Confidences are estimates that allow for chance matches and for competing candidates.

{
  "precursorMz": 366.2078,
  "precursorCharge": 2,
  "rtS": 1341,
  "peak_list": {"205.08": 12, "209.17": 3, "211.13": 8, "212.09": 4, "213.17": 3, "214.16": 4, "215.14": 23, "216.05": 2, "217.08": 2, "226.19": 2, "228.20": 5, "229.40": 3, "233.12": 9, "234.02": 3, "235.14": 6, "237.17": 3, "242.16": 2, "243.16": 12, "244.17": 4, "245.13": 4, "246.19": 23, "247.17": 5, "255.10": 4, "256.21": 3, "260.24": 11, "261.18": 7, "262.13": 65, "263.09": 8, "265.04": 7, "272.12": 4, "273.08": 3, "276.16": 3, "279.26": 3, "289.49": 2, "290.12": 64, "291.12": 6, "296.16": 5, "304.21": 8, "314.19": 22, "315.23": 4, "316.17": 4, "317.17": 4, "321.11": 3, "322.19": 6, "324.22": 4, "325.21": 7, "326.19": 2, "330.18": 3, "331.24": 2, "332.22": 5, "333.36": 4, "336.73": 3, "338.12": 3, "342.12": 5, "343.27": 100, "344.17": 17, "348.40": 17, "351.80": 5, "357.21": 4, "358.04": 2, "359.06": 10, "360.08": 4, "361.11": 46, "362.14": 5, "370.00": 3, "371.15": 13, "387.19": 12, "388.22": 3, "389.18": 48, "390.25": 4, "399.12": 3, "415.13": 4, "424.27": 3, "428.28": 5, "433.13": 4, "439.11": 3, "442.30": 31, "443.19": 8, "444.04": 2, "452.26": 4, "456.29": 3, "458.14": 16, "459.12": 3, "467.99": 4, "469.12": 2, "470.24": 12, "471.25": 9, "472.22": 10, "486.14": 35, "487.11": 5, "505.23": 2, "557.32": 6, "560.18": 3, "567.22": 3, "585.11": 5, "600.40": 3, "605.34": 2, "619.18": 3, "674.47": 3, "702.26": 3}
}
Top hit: GS[-18.0106]YVPVK
Estimated probability: 90%
Formula: C35H54N8O9
Calculated mass: 730.4014 Da
Precursor mass error: -0.4 ppm
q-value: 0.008
Source protein: ATP synthase subunit beta (atpD, P37809)
Protein's organism: Bacillus subtilis
Precursor neutral mass: 730.401 Da
Order not fixed by the main ion series: G1-S2, V6-K7
Assignments:
mz,ion
343.27,y3
262.13,a3
290.12,b3
389.18,b4
486.14,b5
442.30,y4
246.19,y2
371.15,b4-H2O
443.19,y4 M+1
487.11,b5 M+1
390.25,b4 M+1
272.12,b3-H2O
605.34,y5

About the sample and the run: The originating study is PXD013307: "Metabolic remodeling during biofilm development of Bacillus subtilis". Taxonomy: Bacillus subtilis subsp. subtilis NCIB 3610 = ATCC 6051 = DSM 10. Experimental condition: strain: NCIB 3610; material: pellicle biofilm cells; time: 32 h. The digestion used trypsin. Dissociation method: HCD. MS2 resolution: low (0.5 m/z tolerance).